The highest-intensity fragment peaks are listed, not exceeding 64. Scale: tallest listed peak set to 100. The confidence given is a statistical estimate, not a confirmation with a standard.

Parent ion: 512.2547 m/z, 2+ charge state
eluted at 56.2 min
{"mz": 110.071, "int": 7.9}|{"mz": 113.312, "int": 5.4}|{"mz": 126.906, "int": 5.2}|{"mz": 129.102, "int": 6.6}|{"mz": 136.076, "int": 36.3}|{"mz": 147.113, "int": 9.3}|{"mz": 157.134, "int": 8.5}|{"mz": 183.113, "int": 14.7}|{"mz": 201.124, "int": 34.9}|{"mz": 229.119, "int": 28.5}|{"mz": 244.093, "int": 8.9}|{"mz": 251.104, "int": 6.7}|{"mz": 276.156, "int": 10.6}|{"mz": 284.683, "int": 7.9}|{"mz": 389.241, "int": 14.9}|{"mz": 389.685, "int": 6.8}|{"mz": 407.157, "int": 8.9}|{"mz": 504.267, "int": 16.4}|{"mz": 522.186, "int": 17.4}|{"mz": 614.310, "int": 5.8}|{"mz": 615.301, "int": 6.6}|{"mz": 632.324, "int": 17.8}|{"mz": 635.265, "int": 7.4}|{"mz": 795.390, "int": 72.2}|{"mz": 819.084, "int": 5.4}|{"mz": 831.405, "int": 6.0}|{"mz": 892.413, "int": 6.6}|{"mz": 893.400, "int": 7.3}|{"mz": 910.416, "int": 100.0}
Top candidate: IDYQDIEK
Assignment confidence: 99%
Molecular formula: C45H70N10O17 | Calculated monoisotopic mass: 1022.4920 Da | Precursor mass error: +2.7 ppm | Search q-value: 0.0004 | Taxon: Hypsibius exemplaris
Peak annotations:
y7	910.42
y6	795.39
Imm-Y	136.08
a2	201.12
b2	229.12
y5	632.32
internal DYQD	522.19
y4	504.27
y3	389.24
y2	276.16
y1	147.11
internal QD	244.09
internal DYQ	407.16
b5	635.27
y6-NH3^2+	389.69
y1-H2O	129.10
y7-H2O	892.41
y5-NH3	615.30
y5-H2O	614.31

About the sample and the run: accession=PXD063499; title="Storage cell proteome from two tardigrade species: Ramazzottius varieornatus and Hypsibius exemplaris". The study's record names Ramazzottius varieornatus and Hypsibius exemplaris. Conditions of this sample: material: storage cells; treatment: starved 48 h. Cleavage enzyme: trypsin. Spectra were acquired by HCD fragmentation; the instrument was Orbitrap Exploris 480.